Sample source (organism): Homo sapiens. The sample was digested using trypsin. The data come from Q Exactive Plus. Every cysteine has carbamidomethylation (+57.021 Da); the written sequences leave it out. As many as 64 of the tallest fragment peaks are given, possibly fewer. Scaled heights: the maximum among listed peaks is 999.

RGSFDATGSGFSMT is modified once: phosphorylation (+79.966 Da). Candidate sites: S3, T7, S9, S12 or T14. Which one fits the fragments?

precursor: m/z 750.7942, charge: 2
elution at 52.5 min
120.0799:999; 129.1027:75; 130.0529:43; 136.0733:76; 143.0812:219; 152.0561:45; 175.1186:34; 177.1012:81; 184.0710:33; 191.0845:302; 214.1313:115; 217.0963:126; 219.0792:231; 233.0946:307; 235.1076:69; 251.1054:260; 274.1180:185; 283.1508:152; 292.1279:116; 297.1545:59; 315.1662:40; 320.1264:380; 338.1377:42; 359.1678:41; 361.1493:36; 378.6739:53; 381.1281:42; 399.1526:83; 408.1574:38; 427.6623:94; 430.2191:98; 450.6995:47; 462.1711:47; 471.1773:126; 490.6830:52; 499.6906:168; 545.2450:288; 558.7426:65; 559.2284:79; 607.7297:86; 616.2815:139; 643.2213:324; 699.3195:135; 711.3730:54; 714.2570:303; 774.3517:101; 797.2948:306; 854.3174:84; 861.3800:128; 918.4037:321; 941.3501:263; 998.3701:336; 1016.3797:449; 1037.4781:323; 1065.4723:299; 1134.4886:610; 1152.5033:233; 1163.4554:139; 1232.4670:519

The observation of b(3) at 381.1281, b(5) at 643.2213 and b(6) at 714.2570 is consistent with S3 and inconsistent with T7. The modification must be on S3, not on S9, to fit b(3) at 381.1281, b(5) at 643.2213 and b(6) at 714.2570. S3, not S12, is consistent with b(5) at 643.2213, b(6) at 714.2570 and b(10) at 1016.3797. Result: site S3, RGS[+79.9663]FDATGSGFSMT.

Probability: 0.99
Annotated peaks:
251.1054 y(2)
338.1377 y(3)
214.1313 b(2)
381.1281 b(3)
643.2213 b(5)
714.2570 b(6)
408.1574 b(7)(2+)
1016.3797 b(10)
1163.4554 b(11)
233.0946 y(2)-18
320.1264 y(3)-18
283.1508 b(3)-98
430.2191 b(4)-98
545.2450 b(5)-98
616.2815 b(6)-98
797.2948 b(7)-18
359.1678 b(7)-98(2+)
399.1526 b(7)-18(2+)
774.3517 b(8)-98
854.3174 b(8)-18
427.6623 b(8)-18(2+)
861.3800 b(9)-98
941.3501 b(9)-18
471.1773 b(9)-18(2+)
918.4037 b(10)-98
998.3701 b(10)-18
499.6906 b(10)-18(2+)
1065.4723 b(11)-98
1152.5033 b(12)-98
1232.4670 b(12)-18
191.0845 internal SM-28
217.0963 internal FS-18
219.0792 internal SM
235.1076 internal FS
274.1180 internal SGF-18
292.1279 internal SGF
120.0799 immonium F